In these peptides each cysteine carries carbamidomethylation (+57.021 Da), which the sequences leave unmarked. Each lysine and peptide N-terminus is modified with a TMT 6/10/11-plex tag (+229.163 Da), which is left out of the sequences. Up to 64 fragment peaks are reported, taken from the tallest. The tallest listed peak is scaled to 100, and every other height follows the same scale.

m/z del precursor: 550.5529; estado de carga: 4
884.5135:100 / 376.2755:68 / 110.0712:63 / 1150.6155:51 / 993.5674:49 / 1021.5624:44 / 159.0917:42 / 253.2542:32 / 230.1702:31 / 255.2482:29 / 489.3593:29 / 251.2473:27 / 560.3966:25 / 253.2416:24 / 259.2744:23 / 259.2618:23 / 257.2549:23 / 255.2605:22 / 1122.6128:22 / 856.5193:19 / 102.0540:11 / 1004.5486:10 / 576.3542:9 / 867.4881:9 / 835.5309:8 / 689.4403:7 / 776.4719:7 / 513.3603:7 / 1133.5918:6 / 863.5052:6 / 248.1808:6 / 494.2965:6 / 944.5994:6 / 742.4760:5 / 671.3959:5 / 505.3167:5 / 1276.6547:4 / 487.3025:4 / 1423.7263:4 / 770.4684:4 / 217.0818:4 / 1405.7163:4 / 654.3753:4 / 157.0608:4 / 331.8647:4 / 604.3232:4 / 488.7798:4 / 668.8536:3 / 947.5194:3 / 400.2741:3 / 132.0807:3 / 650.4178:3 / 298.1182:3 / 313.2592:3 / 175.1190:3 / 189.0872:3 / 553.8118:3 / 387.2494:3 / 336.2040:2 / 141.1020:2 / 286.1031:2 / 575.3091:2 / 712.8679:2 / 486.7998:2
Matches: {"VRGEVNHEWSSEAIK": "99%"}
Formula: C91[13C]8H157N25[15N]2O29 | Precursor error: -1.1 ppm | Bonds covered: 11 of 14 | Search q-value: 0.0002 | Species: Mytilus galloprovincialis | Neutral mass: 2198.182 Da
Identified fragments: 102.0540 [Imm-E]; 110.0712 [Imm-H]; 159.0917 [Imm-W]; 189.0872 [int. SE-CO]; 217.0818 [int. SE]; 230.1702 [cleaved tag]; 336.2040 [b4^2]; 376.2755 [y1]; 489.3593 [y2]; 560.3966 [y3]; 654.3753 [b4-NH3]; 668.8536 [b9^2]; 671.3959 [b4]; 689.4403 [y4]; 742.4760 [a5]; 770.4684 [b5]; 776.4719 [y5]; 856.5193 [a6]; 863.5052 [y6]; 867.4881 [b6-NH3]; 884.5135 [b6]; 1004.5486 [b7-NH3]; 1021.5624 [b7]; 1133.5918 [b8-NH3]; 1150.6155 [b8]; 1405.7163 [b10-H2O]; 1423.7263 [b10]

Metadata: Species: Mytilus galloprovincialis. The sample: material: oocytes; multiplexed conditions: seawater control, DMSO 1.5 M, ethylene glycol 1.5 M, each cryoprotectant with flash freezing or monitored slow freezing; fraction: 5. Protease: trypsin. Spectra from LTQ Orbitrap Elite.